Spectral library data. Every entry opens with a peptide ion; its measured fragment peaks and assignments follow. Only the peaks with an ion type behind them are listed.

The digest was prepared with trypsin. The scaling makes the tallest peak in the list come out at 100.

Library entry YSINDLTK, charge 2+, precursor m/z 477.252
-----
136.0754[100] [imm. Y]
173.1285[46] [int SI-CO]
201.1247[12] [int SI]
223.1095[20] [a2]
233.0924[1] [b2-H2O]
248.1611[8] [y2]
251.1010[10] [b2]
343.1618[10] [int IND]
361.2445[5] [y3]
430.1924[6] [int SIND]
573.2906[3] [y5-NH3]
590.3168[18] [y5]
703.3985[20] [y6]
772.4191[4] [y7-H2O]
790.4302[39] [y7]
-----
Probability correct: 0.98

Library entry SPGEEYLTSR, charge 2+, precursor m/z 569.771
-----
102.0547[4] [imm. E]
127.0866[4] [int PG-CO]
136.0757[4] [imm. Y]
155.0831[9] [int PG]
157.0969[34] [a2]
175.1192[8] [y1]
185.0930[16] [b2]
197.1292[1] [int LT-H2O]
215.1399[1] [int LT]
224.1029[6] [b3-H2O]
242.1138[10] [b3]
259.0945[1] [int EE]
262.1526[4] [y2]
316.1137[2] [int GEE]
346.1726[2] [y3-NH3]
363.1996[11] [y3]
371.1562[5] [b4]
413.1643[5] [int PGEE]
476.2832[16] [y4]
517.2507[6] [y9-H2O^2]
639.3460[35] [y5]
750.3771[5] [y6-H2O]
768.3884[40] [y6]
879.4226[4] [y7-H2O]
897.4305[28] [y7]
936.4401[8] [y8-H2O]
954.4521[100] [y8]
1051.5067[53] [y9]
-----
Probability correct: 0.99